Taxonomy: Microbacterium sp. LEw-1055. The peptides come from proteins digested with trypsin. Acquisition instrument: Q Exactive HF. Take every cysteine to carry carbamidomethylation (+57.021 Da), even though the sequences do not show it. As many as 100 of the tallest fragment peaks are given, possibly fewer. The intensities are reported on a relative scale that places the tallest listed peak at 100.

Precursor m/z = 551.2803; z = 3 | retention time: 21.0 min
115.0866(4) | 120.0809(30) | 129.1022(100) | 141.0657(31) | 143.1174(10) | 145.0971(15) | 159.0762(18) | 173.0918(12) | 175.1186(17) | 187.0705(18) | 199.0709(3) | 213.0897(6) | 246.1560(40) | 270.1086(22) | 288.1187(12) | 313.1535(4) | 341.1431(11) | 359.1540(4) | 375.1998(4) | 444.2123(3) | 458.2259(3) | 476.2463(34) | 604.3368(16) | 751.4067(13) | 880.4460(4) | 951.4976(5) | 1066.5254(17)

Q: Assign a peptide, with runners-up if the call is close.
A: ADTAVKDAEFKTEAR, 0.99

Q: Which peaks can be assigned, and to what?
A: imm F (120.0809) | int TA-28 (145.0971) | a2 (159.0762) | int TA (173.0918) | y1 (175.1186) | b2 (187.0705) | y2 (246.1560) | b3-18 (270.1086) | b3 (288.1187) | b4-18 (341.1431) | b4 (359.1540) | y3 (375.1998) | b5 (458.2259) | y4 (476.2463) | y5 (604.3368) | y6 (751.4067) | y7 (880.4460) | y8 (951.4976) | y9 (1066.5254)